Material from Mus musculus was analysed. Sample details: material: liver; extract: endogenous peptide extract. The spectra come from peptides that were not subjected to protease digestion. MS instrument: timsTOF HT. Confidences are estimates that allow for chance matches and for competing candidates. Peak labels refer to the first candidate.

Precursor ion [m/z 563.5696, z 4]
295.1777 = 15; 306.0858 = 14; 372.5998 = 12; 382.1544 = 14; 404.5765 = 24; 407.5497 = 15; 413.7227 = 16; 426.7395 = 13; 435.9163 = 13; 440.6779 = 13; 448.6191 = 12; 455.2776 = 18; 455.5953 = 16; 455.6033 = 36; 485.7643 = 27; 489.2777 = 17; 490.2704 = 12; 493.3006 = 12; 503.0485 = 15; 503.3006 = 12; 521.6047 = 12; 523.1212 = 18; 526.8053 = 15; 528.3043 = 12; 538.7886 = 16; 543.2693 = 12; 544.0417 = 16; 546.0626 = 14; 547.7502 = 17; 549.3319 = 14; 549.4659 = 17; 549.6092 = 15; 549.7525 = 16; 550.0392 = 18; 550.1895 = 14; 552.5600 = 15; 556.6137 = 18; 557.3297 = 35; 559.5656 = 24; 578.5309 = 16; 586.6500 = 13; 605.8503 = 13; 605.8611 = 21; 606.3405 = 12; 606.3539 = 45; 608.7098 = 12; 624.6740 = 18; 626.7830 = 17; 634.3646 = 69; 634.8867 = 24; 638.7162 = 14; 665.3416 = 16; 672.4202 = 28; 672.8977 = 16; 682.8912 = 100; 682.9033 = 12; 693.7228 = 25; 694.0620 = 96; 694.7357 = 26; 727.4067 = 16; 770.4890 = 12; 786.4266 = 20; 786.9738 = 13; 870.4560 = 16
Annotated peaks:
770.4890 → y(7)
493.3006 → y(9)++ +QS
557.3297 → y(11)++ +GA
605.8503 → y(12)++ +P
634.3646 → y(13)++ +G
682.8912 → y(14)++ +P
455.5953 → y(14)+++
489.2777 → y(15)+++ +T
693.7228 → y(21)+++
727.4067 → y(22)+++ +T
786.4266 → b(8)
870.4560 → b(9)-NH3
Suggested sequence: ATGGNRTKTPGPGAQSALRALAR (good)
Precursor mass error: +8.3 ppm
Cleavages seen: 9 of 22
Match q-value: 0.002
Protein: Small ribosomal subunit protein uS11 (Rps14, P62264)
Residues: 99-121
Measured neutral mass: 2250.249 Da
Residues the ladder does not order: G3-K8, G13-A14, Q15-S16, A17-R23